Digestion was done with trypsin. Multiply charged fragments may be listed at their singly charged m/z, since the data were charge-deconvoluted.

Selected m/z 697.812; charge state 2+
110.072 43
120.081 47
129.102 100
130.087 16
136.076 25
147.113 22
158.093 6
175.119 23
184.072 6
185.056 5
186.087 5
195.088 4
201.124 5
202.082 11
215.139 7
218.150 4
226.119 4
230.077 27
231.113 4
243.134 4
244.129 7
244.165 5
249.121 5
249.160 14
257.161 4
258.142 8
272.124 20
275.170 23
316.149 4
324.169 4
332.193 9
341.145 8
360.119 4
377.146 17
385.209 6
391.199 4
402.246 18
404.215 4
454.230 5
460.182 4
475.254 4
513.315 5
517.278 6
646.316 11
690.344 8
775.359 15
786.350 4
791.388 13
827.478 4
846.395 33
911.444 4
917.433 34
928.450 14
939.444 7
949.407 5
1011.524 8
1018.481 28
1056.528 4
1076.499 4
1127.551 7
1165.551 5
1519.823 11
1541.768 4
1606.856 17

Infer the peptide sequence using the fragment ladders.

The precursor at m/z 697.812, charge 2+, has a neutral mass of 1393.609 Da.

y ions in order from the C-terminus, measured from water plus a proton (19.018):
y1 175.119: +156.101 = R
y3 402.246: +227.127 = a gap that may be A + R, or L/I + N, or Q + V (this step gives no order)
y4 517.278: +115.032 = D
y5 646.316: +129.038 = E
y6 775.359: +129.043 = E
y7 846.395: +71.036 = A
y8 917.433: +71.038 = A
y9 1018.481: +101.048 = T
y10 1165.551: +147.070 = F
Going from the last y ion to the whole peptide (MH+): 229.07 = a gap that may be D + N (this step gives no order)

b ladder as read from the N-terminus, with a proton (1.007) as the base:
b2 230.077: +229.070 = a gap that may be D + N (this step gives no order)
b3 377.146: +147.069 = F

These singly charged ions give only part of the sequence: (229.070 Da)FTAAEED(227.127 Da)R.

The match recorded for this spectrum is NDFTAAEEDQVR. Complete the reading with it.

229.070: ND, 229.070 by calculation
227.127: QV, 227.127 by calculation
Calculated mass 1393.611 Da; observed 1393.609 Da.

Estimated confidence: confident, 99%
Ions assigned: 175.119: y1 +R, 402.246: y3 +QV, 517.278: y4 +D, 646.316: y5 +E, 775.359: y6 +E, 846.395: y7 +A, 917.433: y8 +A, 1018.481: y9 +T, 1165.551: y10 +F, 230.077: b2 +ND, 377.146: b3 +F, 158.093: y1-NH3, 257.161: y2-NH3, 360.119: b3-NH3, 460.182: b4-H2O, 202.082: a2, 226.119: internal-TAA-H2O, 244.129: internal-TAA, 272.124: internal-AAE, 391.199: internal-FTAA, 120.081: imm. F